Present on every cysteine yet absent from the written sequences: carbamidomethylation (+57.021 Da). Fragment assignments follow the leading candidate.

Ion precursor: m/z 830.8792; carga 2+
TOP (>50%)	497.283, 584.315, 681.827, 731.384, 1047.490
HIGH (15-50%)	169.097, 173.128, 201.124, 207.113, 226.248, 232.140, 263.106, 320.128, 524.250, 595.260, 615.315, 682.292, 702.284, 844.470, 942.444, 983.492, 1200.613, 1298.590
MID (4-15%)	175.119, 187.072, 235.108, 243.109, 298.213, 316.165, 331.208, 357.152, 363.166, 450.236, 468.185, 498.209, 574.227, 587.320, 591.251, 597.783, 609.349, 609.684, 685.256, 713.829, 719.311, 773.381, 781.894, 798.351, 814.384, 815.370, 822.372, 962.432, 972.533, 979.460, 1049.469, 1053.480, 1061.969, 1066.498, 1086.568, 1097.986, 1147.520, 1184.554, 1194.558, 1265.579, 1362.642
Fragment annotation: 497.283 y5-H3PO4, 731.384 y7-H3PO4, 584.315 y6-H3PO4, 682.292 y6, 595.260 y5, 232.140 y2, 207.113 a2, 942.444 y8, 844.470 y8-H3PO4, 702.284 b6-NH3, 1298.590 y11, 1200.613 y11-H3PO4, 175.119 y1, 962.432 b8-NH3, 781.894 p-H3PO4++, 719.311 b6, 815.370 b7-NH3, 243.109 int. QN, 979.460 b8, 822.372 p-NH3++, 1066.498 b9, 1049.469 b9-NH3, 498.209 y4, 1086.568 y10-H3PO4, 1053.480 y9-NH3, 1184.554 y10, 235.108 b2, 574.227 b5-NH3, 363.166 b3, 591.251 b5, 357.152 int. QNN, 331.208 y3, 713.829 y12++, 972.533 y9-H3PO4, 814.384 b7-H2O
Assignment: SFQNNQLFSPS[+79.9663]VGR
Certainty: 0.99
Modifications: phosphorylation on S11 | Chemical formula: C69H106N21O25P | Monoisotopic mass: 1659.7406 Da | Bond coverage: 11 of 13 | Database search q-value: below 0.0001 | Residues the ladder does not order: S1-F2, L7-F8
Likely interfering peptide: EGLPAFPM[+15.9949]GNIDQTR [z=2] - 187.072 b2, 615.315 b6, 1047.490 y9, 1194.558 y10, 1362.642 y12

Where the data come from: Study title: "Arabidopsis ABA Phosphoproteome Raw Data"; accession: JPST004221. The sample derives from Arabidopsis thaliana. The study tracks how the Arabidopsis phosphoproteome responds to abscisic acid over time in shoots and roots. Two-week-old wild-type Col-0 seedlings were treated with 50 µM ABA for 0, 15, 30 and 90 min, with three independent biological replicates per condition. Sample details: strain: Col-0; genotype: wild type; material: root; treatment: abscisic acid (ABA); dose: 50 µM; time: 0 min; extract: phosphopeptide enrichment (HAMMOC). Digested with trypsin. MS instrument: Q Exactive | fragmentation: HCD.